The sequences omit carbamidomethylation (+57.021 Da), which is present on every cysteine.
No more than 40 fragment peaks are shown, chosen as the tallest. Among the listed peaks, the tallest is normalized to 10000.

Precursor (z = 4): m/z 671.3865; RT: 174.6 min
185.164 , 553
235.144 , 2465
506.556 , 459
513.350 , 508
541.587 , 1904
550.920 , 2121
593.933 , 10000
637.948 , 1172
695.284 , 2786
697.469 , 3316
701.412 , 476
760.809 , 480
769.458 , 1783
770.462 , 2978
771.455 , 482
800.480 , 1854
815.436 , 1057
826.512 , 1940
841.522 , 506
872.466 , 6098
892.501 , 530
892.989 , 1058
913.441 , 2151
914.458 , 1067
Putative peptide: RLIFGGGVVYGARDPANIEAIIRPK
ID confidence: 0.90
Share of listed intensity explained: 33%; Cleavages seen: 8 of 24; Source protein: Gamma-glutamylputrescine oxidase (puuB, Q88K44); Organism: Pseudomonas putida
Peak annotations: y4 (513.35), y6 (697.47), y7 (826.51), y16^2 (892.50), b7 (701.41), b8 (800.48), b16^2 (815.44), b17^2 (872.47)

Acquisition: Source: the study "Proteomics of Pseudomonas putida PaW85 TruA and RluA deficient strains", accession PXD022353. Organism of origin: Pseudomonas putida KT2440. Digestion of the proteins employed trypsin. Acquired on LTQ Orbitrap XL.